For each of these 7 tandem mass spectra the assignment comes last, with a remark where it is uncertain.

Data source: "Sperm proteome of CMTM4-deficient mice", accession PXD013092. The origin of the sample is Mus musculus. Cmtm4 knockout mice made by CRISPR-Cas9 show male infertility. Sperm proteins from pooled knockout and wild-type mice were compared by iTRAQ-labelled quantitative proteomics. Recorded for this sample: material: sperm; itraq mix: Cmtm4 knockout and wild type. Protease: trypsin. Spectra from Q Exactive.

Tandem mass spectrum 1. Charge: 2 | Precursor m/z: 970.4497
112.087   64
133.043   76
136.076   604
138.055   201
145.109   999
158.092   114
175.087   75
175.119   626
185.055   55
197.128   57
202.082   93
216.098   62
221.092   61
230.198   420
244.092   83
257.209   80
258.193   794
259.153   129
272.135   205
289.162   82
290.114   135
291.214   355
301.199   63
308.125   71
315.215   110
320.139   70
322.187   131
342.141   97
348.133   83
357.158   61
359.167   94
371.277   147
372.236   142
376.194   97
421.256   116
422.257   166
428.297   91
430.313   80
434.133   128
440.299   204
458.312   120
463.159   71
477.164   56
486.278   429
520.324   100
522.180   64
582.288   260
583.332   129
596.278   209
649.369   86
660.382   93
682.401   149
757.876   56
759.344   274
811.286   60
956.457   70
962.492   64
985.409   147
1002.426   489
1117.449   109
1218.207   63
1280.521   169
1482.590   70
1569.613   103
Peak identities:
- y1, 175.119
- y2, 289.162
- y3, 376.194
- y5, 596.278
- y6, 759.344
- y8, 1002.426
- y9, 1117.449
- y10, 1280.521
- y11, 1482.590
- y12, 1569.613
- b1, 258.193
- b2, 371.277
- b3, 458.312
- b4, 660.382
- y1-NH3, 158.092
- y2-NH3, 272.135
- y3-NH3, 359.167
- y8-NH3, 985.409
- b3-H2O, 440.299
- a1, 230.198
- a3, 430.313
- internal SN, 202.082
- internal NE-CO, 216.098
- internal YG, 221.092
- internal NE, 244.092
- internal SW[+15.9949], 290.114
- internal GYS, 308.125
- internal YDNE, 522.180
- R-NH3 immonium, 112.087
- Y immonium, 136.076
- cleaved tag, 145.109
Ranked matches:
#1 [+144.1021]-LISW[+15.9949]YDNEYGYSNR 90%
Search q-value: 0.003

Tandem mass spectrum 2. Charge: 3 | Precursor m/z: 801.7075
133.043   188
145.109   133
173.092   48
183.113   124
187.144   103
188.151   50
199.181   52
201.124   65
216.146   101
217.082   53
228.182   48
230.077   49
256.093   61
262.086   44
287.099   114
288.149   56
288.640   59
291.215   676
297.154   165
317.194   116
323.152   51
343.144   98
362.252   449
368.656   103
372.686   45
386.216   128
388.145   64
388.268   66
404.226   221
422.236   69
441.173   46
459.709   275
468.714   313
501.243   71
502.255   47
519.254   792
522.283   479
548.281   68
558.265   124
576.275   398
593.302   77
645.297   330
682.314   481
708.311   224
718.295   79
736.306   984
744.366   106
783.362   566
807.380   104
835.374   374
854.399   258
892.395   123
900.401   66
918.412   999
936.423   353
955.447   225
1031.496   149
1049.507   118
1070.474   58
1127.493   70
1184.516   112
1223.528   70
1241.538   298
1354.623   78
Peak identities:
- y1, 291.215
- y2, 362.252
- y3, 522.283
- y4, 682.314
- y5, 783.362
- y6, 854.399
- y7, 955.447
- y8, 1070.474
- y9, 1127.493
- y10, 1184.516
- y11, 1241.538
- y12, 1354.623
- b1, 216.146
- b2, 317.194
- b3, 404.226
- b4, 519.254
- b5, 576.275
- b6, 736.306
- b7, 835.374
- b8, 936.423
- b9, 1049.507
- y11-H2O, 1223.528
- b3-H2O, 386.216
- b4-H2O, 501.243
- b5-H2O, 558.265
- b6-H2O, 718.295
- b8-H2O, 918.412
- b9-H2O, 1031.496
- a1, 188.151
- a5, 548.281
- a6, 708.311
- a7, 807.380
- internal TA, 173.092
- internal VT-H2O, 183.113
- internal VT, 201.124
- internal DT, 217.082
- internal GGD, 230.077
- internal TC[+57.0215], 262.086
- internal GGGD, 287.099
- C(cam) immonium, 133.043
- cleaved tag, 145.109
Ranked matches:
#1 [+144.1021]-ATSN[+0.9840]GC[+57.0215]VTIIGGGDTATC[+57.0215]C[+57.0215]AK[+144.1021] 99%
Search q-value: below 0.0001

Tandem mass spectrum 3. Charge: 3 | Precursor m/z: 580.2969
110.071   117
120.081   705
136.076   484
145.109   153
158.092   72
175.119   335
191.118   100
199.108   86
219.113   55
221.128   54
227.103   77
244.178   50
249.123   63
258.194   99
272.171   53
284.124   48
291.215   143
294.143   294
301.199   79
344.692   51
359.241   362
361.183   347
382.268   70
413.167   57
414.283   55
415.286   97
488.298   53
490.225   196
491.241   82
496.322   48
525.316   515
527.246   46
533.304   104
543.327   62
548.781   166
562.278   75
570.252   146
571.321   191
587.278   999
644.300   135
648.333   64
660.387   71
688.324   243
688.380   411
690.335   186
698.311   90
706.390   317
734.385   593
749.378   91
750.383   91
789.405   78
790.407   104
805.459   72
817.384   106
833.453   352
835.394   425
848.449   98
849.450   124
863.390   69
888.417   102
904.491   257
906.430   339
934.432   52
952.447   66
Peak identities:
- y1, 175.119
- y3, 361.183
- y4, 490.225
- y5, 587.278
- y5++, 294.143
- y6, 688.324
- y7, 835.394
- y8, 906.430
- b1, 258.194
- b2, 359.241
- b4, 571.321
- b5, 734.385
- b6, 833.453
- b7, 904.491
- y1-NH3, 158.092
- y5-NH3, 570.252
- y7-H2O, 817.384
- y8-H2O, 888.417
- a4, 543.327
- a5, 706.390
- a6, 805.459
- internal AF-CO, 191.118
- internal TP, 199.108
- internal AF, 219.113
- internal FT-CO, 221.128
- internal PE, 227.103
- internal FT, 249.123
- internal PEG, 284.124
- internal PEGE, 413.167
- F immonium, 120.081
- Y immonium, 136.076
- cleaved tag, 145.109
Ranked matches:
#1 [+144.1021]-ITPS[+27.9949]YVAFTPEGER 30%

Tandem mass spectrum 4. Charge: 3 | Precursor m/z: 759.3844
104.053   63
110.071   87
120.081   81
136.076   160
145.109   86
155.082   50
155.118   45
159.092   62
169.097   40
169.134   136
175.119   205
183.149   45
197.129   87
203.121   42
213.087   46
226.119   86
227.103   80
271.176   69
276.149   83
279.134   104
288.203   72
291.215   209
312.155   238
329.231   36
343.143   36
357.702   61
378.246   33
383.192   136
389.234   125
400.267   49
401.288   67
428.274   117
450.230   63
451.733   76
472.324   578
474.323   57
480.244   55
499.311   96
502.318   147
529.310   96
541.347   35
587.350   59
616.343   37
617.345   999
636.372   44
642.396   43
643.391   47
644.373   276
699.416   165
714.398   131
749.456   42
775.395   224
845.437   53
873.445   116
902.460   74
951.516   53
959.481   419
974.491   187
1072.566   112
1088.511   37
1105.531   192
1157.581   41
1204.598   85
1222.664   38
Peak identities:
- y1, 175.119
- y2, 288.203
- y3, 401.288
- y4, 472.324
- y5, 587.350
- y6, 644.373
- y8, 873.445
- y9, 974.491
- y10, 1105.531
- y11, 1204.598
- b1, 276.149
- b2, 389.234
- b3, 502.318
- b4, 617.345
- b5, 714.398
- b6, 845.437
- b7, 902.460
- b8, 959.481
- b9, 1072.566
- y2-NH3, 271.176
- y10-NH3, 1088.511
- a3, 474.323
- internal DP, 213.087
- internal PMGG, 343.143
- M immonium, 104.053
- cleaved tag, 145.109
Ranked matches:
#1 [+144.1021]-MLLDPMGGIVMTNDGN[+0.9840]AILR 90%
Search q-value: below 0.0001

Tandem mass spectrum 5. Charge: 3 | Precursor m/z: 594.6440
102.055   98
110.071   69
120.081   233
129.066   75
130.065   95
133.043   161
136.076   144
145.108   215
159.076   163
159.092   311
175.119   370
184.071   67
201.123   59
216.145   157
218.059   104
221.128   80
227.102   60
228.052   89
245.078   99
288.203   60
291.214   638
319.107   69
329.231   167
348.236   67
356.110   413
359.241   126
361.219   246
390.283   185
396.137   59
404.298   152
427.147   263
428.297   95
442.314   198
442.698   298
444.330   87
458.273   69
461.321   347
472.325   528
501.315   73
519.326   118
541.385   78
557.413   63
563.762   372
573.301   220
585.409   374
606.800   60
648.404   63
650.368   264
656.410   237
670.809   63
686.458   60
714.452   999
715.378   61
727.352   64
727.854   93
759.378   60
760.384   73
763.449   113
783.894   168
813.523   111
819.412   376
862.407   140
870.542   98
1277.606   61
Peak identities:
- y1, 175.119
- y3, 361.219
- y8, 862.407
- y10++, 563.762
- y12++, 670.809
- y13++, 727.352
- y14++, 783.894
- b1, 216.145
- b2, 329.231
- b3, 442.314
- b4, 541.385
- b5, 656.410
- cleaved tag, 145.108
- y13++ M+1, 727.854
Ranked matches:
#1 [+144.1021]-AILVDLEPGTMDSVR plus a sodium ion in place of a proton (+21.982 Da), site not determined 90%

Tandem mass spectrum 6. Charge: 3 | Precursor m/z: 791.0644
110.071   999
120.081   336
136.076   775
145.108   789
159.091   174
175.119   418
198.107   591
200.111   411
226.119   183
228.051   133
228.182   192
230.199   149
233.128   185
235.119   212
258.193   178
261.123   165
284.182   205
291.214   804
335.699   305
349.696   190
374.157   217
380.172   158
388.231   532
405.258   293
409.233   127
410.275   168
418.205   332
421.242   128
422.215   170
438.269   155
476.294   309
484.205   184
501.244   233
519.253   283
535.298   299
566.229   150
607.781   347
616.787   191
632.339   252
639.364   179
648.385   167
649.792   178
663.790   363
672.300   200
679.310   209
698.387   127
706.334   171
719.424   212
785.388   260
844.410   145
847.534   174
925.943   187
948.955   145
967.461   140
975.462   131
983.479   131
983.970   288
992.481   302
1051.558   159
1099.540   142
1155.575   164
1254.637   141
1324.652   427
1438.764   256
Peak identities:
- y1, 291.214
- y2, 405.258
- y3, 476.294
- y4, 639.364
- y14++, 967.461
- b2, 438.269
- b4, 698.387
- b4++, 349.696
- b9++, 672.300
- b11++, 785.388
- b14++, 983.970
- y2-NH3, 388.231
- b2-NH3, 421.242
- b9-NH3++, 663.790
- b14-NH3++, 975.462
- a2, 410.275
- H immonium, 110.071
- F immonium, 120.081
- Y immonium, 136.076
- cleaved tag, 145.108
Ranked matches:
#1 [+144.1021]-RHPYFYAPELLYYANK[+144.1021] + a calcium ion in place of two protons (+37.947 Da) (site open) 90%

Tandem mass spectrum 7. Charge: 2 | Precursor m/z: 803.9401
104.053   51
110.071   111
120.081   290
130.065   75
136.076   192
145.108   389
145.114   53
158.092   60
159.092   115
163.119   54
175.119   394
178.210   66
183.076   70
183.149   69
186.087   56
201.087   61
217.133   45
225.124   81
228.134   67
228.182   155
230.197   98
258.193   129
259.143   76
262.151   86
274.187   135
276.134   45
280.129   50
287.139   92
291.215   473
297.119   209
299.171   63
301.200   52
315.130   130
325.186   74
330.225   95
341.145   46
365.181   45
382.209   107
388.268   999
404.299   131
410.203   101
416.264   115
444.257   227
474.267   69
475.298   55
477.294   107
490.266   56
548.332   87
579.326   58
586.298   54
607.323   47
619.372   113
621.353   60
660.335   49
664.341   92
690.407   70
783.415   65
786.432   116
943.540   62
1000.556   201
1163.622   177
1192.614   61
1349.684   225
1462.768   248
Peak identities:
- y1, 175.119
- y2, 274.187
- y8, 943.540
- y9, 1000.556
- y10, 1163.622
- y12, 1349.684
- b1, 258.193
- b3, 444.257
- b4, 607.323
- b5, 664.341
- y1-NH3, 158.092
- a1, 230.197
- a3, 416.264
- a4, 579.326
- internal QN[-17.0265]A, 297.119
- internal QN[-17.0265]AI, 410.203
- F immonium, 120.081
- Y immonium, 136.076
- cleaved tag, 145.108
Ranked matches:
#1 [+144.1021]-LGEYGFQN[-17.0265]AILVR 40%
#2 [+144.1021]-LGEYGFQ[-17.0265]NAILVR 15%
#3 [+144.1021]-LGEYGFQ[-17.0265]NALIVR 15%